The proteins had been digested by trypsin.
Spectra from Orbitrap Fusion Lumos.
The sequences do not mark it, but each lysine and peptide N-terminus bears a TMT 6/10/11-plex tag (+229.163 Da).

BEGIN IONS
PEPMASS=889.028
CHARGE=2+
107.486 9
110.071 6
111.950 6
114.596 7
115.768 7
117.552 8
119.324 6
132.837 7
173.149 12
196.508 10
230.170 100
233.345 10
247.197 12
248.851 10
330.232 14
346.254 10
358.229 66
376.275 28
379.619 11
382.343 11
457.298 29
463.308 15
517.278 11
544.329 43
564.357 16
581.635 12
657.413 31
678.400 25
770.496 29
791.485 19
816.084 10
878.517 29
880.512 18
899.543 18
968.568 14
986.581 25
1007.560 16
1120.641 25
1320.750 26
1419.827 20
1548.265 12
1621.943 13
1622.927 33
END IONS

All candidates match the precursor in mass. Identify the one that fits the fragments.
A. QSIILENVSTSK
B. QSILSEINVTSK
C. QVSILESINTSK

C. b and y ions with a match: 5 for A, 5 for B and 17 for C.

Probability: 99%
Interpreted peaks: 376.275: y1, 463.308: y2, 564.357: y3, 678.400: y4, 791.485: y5, 878.517: y6, 1007.560: y7, 1120.641: y8, 1320.750: y10, 1419.827: y11, 358.229: b1, 457.298: b2, 544.329: b3, 657.413: b4, 770.496: b5, 899.543: b6, 986.581: b7, 968.568: b7-H2O, 330.232: a1, 880.512: precursor-NH3++, 230.170: whole tag